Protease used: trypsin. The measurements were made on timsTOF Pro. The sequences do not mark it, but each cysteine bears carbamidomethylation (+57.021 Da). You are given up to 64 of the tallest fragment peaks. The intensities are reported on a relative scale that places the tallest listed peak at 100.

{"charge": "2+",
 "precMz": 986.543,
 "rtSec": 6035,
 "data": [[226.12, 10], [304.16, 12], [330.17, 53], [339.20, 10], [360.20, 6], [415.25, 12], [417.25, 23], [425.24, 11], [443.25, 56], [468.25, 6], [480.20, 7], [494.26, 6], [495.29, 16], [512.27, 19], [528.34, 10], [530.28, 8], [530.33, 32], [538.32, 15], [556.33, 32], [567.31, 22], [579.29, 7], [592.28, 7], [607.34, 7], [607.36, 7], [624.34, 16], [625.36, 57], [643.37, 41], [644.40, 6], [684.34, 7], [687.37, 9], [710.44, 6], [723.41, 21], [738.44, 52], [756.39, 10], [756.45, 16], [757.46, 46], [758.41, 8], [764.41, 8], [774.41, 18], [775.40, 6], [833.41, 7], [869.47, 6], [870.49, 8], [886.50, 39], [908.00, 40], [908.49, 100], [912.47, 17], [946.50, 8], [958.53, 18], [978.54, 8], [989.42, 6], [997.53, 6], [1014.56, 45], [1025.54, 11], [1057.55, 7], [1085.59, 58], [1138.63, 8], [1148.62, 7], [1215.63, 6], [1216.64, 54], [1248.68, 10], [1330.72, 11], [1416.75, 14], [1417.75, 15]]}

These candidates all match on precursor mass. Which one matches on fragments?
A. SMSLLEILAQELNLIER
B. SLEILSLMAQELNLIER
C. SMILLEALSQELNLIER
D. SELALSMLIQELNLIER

Answer: B
Matched fragment ions of the b and y series: 10 for A, 16 for B, 12 for C and 9 for D.

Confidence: secure, 99%
Peak identities: 304.16: y2, 330.17: b3, 417.25: y3, 425.24: b4-H2O, 443.25: b4, 528.34: a5, 530.33: y4, 538.32: b5-H2O, 556.33: b5, 625.36: b6-H2O, 643.37: b6, 738.44: b7-H2O, 756.45: b7, 757.46: y6, 869.47: b8-H2O, 886.50: y7, 958.53: b9, 997.53: y8-NH3, 1014.56: y8, 1085.59: y9, 1215.63: b11, 1216.64: y10, 1416.75: y12, 1417.75: y12 13C
Apparently also in the isolation window: WEYLQLILEVYQFAR, 2+, precursor 986.03. Ions: 592.28: b4, 684.34: y5, 833.41: b6, 946.50: b7, 1025.54: y8, 1138.63: y9